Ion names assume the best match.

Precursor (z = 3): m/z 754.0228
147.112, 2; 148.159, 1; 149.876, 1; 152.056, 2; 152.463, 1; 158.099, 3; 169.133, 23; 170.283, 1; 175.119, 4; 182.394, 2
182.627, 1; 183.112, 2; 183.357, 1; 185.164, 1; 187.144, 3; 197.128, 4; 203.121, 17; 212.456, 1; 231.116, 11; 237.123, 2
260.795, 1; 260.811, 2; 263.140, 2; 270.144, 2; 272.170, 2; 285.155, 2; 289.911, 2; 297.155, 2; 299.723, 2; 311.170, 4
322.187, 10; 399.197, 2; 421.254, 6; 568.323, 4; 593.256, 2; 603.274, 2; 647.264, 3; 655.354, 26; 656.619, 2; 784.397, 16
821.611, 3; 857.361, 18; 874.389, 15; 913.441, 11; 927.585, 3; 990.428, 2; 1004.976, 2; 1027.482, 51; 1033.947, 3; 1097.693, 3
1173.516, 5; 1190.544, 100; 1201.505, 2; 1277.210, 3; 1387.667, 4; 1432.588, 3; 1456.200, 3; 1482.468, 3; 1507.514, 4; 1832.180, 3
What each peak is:
175.119	y1
322.187	y2
421.254	y3
568.323	y4
655.354	y5
784.397	y6
913.441	y7
1027.482	y8
1190.544	y9
231.116	b2
647.264	b6
874.389	b8
1173.516	y9-17
857.361	b8-17
203.121	a2
169.133	int(PV-28)
197.128	int(PV)
263.140	int(VY)
285.155	int(NGL)
311.170	int(NPV)
399.197	int(NNGL)
603.274	int(PVYNE)
Proposed peptides:
1. MVMNNGLNPVYNEESFVFR | 0.99
Mods: none; Error: +0.6 ppm; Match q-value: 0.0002; Taxon: Mus musculus

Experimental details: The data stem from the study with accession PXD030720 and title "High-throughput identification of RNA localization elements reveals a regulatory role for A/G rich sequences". The sample analysed here came from Mus musculus. Proteins were subjected to digestion with trypsin. For these measurements the instrument was Q Exactive HF. Charge deconvolution was applied to those fragments whose charge was readable.